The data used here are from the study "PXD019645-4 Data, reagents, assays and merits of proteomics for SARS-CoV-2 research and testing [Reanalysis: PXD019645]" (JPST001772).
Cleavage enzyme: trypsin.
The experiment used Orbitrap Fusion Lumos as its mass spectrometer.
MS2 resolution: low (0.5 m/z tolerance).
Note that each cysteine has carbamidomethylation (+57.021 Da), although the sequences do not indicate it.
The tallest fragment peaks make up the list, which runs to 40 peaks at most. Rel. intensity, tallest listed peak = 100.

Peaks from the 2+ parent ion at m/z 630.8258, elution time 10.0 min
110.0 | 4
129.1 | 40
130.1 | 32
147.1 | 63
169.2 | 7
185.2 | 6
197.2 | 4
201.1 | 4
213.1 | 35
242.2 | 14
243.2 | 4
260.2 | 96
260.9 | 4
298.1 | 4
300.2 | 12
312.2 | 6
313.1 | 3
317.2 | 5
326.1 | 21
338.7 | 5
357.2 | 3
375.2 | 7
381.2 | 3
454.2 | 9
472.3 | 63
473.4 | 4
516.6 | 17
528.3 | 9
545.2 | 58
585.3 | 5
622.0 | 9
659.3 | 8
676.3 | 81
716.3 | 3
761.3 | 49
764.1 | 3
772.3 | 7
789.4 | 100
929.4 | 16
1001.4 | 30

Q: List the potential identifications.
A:
  CRLDMIPDLK (0.99)

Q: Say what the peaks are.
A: 129.1 [y1-H2O], 147.1 [y1], 242.2 [y2-H2O], 260.2 [y2], 300.2 [b2-NH3], 317.2 [b2], 338.7 [b5++], 357.2 [y3-H2O], 375.2 [y3], 454.2 [y4-H2O], 472.3 [y4], 473.4 [y4 iso1], 528.3 [b4-NH3], 545.2 [b4], 585.3 [y5], 622.0 [prec-H2O++], 659.3 [b5-NH3], 676.3 [b5], 716.3 [y6], 772.3 [b6-NH3], 789.4 [b6], 1001.4 [b8]

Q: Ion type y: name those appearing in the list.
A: y1, y2, y3, y4, y5 and y6.

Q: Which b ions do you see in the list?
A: b2, b4, b5, b6 and b8.